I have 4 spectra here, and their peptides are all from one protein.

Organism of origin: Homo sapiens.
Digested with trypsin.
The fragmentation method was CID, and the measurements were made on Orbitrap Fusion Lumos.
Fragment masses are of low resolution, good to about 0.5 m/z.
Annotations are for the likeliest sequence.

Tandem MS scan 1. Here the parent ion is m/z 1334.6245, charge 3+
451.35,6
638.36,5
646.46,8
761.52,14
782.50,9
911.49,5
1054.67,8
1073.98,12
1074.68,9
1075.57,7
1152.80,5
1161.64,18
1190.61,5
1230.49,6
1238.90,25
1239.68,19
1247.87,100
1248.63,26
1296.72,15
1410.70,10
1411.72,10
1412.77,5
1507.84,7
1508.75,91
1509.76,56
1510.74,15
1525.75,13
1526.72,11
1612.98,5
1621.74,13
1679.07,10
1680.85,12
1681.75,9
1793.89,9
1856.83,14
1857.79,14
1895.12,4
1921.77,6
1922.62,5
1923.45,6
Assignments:
ion	m/z
y1+	451.35
y4+	782.50
y5+	911.49
y6+	1074.68
y7+	1161.64
y9+	1411.72
y10+	1508.75
y12+	1680.85
y13+	1793.89
y14+	1895.12
y17++	1073.98
y21++	1296.72
y28++	1679.07
b3+	646.46
b4+	761.52
b10+	1410.70
b11+	1525.75
b14+	1856.83
b17++	1054.67
b21++	1247.87
b11-H2O+	1507.84
b19-H2O++	1152.80
y20++ or b21-H2O++	1238.90
y9+ isotope	1412.77
y10+ isotope	1509.76
b11+ isotope	1526.72
y12+ isotope	1681.75
b14+ isotope	1857.79
Top hit: [+304.2071]-LLDDISNGYDDSEDGGHTLGDPSYSYETTEK[+304.2071] - almost certain, 99%

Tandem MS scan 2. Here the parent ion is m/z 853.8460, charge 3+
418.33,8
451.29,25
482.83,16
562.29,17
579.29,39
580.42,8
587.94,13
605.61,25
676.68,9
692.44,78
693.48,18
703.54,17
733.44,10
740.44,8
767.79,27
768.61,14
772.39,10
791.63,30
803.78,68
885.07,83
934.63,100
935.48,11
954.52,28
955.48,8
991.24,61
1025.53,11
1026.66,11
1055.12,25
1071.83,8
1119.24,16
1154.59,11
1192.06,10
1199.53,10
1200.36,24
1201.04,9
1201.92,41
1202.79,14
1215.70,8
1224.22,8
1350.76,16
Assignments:
ion	m/z
y1+	451.29
y2+	579.29
y3+	692.44
y4+	791.63
y5+	954.52
y6+	1025.53
y7+	1154.59
y9+	1350.76
y10++	740.44
y13++	1071.83
b1+	418.33
b5++	605.61
b7++	703.54
b8++	767.79
b9++	803.78
b10++	885.07
b11++	934.63
b12++	991.24
b13++	1055.12
y2-NH3+	562.29
y2+ isotope	580.42
y3+ isotope	693.48
y5+ isotope	955.48
Top hit: [+304.2071]-LK[+304.2071]ETEPVEAYVIQK[+304.2071] - almost certain, 99%

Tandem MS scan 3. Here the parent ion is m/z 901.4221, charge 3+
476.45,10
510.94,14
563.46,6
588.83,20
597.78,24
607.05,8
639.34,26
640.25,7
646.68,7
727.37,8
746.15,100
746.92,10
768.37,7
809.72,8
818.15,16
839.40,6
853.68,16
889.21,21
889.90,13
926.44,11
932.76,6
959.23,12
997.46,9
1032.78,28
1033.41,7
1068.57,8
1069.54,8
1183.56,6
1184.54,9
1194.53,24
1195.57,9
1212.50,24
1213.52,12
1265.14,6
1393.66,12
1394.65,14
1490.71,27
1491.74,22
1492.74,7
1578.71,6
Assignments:
ion	m/z
y5+	639.34
y6+	768.37
y7+	839.40
y8+	926.44
y9+	997.46
y10+	1068.57
y11+	1183.56
y13+	1393.66
y14+	1490.71
y14++	746.15
b4+	727.37
b6++	476.45
b8++	563.46
b9+	1212.50
b9++	607.05
b13++	818.15
b14++	853.68
b15++	889.21
b16++	932.76
b18++	1032.78
b9-H2O+	1194.53
a9+	1184.54
y5+ isotope	640.25
b9-H2O+ isotope	1195.57
b9+ isotope	1213.52
y14+ isotope	1491.74
Top hit: [+304.2071]-TATC[+45.9877]HSSSSPPIDAASAEPYGFR - almost certain, 99%

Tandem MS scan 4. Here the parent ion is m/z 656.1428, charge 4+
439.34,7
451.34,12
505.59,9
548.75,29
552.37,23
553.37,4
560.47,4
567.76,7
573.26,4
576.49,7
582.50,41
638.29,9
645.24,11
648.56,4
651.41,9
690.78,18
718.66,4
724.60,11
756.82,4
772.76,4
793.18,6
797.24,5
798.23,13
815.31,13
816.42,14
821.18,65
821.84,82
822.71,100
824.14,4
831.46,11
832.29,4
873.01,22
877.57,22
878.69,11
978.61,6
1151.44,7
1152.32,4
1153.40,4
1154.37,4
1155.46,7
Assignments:
ion	m/z
y1+	451.34
y2+	552.37
y3+	651.41
y5+	877.57
y5++	439.34
y6+	978.61
b6++	822.71
b6+++	548.75
b7++	873.01
b7+++	582.50
b10+++	690.78
b11+++	724.60
y2+ isotope	553.37
Top hit: [+304.2071]-K[+304.2071]ESK[+304.2071]EETPEVTK[+304.2071] - almost certain, 99%

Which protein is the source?
Microtubule-associated protein 1B (MAP1B, P46821).